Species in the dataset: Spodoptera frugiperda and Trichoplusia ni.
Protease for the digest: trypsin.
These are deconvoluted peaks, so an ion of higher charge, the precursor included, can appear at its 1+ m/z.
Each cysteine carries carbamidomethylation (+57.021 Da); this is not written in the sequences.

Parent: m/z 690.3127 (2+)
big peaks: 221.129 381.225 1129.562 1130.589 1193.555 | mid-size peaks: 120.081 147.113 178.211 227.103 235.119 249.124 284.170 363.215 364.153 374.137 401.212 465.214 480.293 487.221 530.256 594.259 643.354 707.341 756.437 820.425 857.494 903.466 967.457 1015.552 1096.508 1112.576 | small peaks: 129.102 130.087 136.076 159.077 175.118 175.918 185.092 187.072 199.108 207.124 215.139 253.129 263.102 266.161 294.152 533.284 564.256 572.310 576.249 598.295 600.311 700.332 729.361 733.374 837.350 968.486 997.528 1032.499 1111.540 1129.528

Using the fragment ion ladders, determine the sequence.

Neutral mass 1378.611 Da (precursor m/z 690.3127, 2+).

y series from the C-terminal end, starting value H2O + H+ (19.018):
y1 147.113: +128.095 = K
y2 294.152: +147.039 = M(+15.99)
y4 465.214: +171.062 = tentatively G + N, order unknown
y5 594.259: +129.045 = E
y6 707.341: +113.082 = L/I
y7 820.425: +113.084 = L/I
y8 967.457: +147.032 = M(+15.99)
y9 1096.508: +129.051 = E
y10 1193.555: +97.047 = P
Final y -> MH+: 186.06 = tentatively W, or A + D, or E + G, order unknown

Result: <186.06>PEM(+15.99)LLE<171.062>M(+15.99)K, incomplete where a mass is shown. L = Leu or Ile.

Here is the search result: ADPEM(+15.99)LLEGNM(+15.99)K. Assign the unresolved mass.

The gap of 186.06 is AD, calculated 186.064.
The gap of 171.062 is GN, calculated 171.064.
Total: 1378.611 Da calculated, 1378.611 Da from the precursor.

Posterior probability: 99%
Fragment assignments: 129.102 -> y1-H2O; 130.087 -> y1-NH3; 147.113 -> y1; 159.077 -> a2; 187.072 -> b2; 294.152 -> y2; 465.214 -> y4; 530.256 -> y5-CH4SO; 576.249 -> y5-H2O; 594.259 -> y5; 707.341 -> y6; 820.425 -> y7; 903.466 -> y8-CH4SO; 967.457 -> y8; 1096.508 -> y9; 1129.562 -> y10-CH4SO; 1193.555 -> y10